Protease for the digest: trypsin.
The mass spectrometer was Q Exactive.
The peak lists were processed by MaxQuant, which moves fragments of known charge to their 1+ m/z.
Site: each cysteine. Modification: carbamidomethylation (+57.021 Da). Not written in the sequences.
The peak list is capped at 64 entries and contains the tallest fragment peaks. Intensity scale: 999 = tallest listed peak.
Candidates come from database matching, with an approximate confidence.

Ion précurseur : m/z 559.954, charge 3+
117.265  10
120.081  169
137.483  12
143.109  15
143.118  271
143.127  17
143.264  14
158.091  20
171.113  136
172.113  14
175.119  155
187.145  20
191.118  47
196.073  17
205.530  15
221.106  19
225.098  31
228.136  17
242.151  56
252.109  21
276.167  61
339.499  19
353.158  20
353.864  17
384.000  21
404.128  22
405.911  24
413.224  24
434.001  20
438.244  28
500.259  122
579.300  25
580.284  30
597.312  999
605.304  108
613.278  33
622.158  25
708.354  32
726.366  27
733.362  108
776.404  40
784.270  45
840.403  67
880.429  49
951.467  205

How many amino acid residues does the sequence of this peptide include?
14 amino acid residues.

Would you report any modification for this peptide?
Yes, it has oxidation on M5.

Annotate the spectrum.
158.091 y(1)-NH3
175.119 y(1)
187.145 a(2)
225.098 int(SH)
228.136 int(IN)
242.151 int(LQ)
252.109 int(NH)
276.167 y(2)
353.158 int(TNH)
413.224 y(3)
500.259 y(4)
579.300 y(5)-H2O
580.284 y(5)-NH3
597.312 y(5)
613.278 b(5)
708.354 b(6)-H2O
726.366 b(6)
776.404 b(7)-CH4SO
840.403 b(7)

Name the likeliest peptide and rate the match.
* LTNHM(ox)INLQPSHTR (0.99)